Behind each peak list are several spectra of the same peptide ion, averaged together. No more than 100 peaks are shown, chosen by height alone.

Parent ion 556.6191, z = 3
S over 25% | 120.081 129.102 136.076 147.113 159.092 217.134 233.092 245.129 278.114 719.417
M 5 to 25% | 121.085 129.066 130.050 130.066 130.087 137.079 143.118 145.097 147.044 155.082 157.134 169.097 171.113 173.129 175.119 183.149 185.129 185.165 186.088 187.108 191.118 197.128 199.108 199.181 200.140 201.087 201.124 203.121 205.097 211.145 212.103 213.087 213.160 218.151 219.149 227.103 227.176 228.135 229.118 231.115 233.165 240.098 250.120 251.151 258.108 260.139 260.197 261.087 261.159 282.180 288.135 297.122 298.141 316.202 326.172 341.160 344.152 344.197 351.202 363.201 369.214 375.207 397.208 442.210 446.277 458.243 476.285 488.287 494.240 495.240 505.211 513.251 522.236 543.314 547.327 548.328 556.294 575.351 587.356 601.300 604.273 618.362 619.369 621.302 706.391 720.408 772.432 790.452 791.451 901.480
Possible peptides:
1. YNPFVEQATATWLK (very high, 99%)
Modified residues: none
Elemental formula: C79H114N18O22
Calculated monoisotopic mass: 1666.8355 Da
Assigned peaks: 147.113 y1; 260.197 y2; 446.277 y3; 547.327 y4; 618.362 y5; 719.417 y6; 790.452 y7; 278.114 b2; 522.236 b4; 621.302 b5; 129.102 y1-H2O; 130.087 y1-NH3; 351.202 y6-H2O++; 772.432 y7-H2O; 901.480 y8-NH3; 261.087 b2-NH3; 505.211 b4-NH3; 604.273 b5-NH3; 250.120 a2; 494.240 a4; 344.197 int PFV; 458.243 int NPFV; 601.300 int PFVEQ; 120.081 imm(F); 136.076 imm(Y); 159.092 imm(W); 121.085 imm(F) isotope; 137.079 imm(Y) isotope; 548.328 y4 isotope; 619.369 y5 isotope; 791.451 y7 isotope

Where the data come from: The sample material stems from Escherichia coli. Acquired with HCD fragmentation.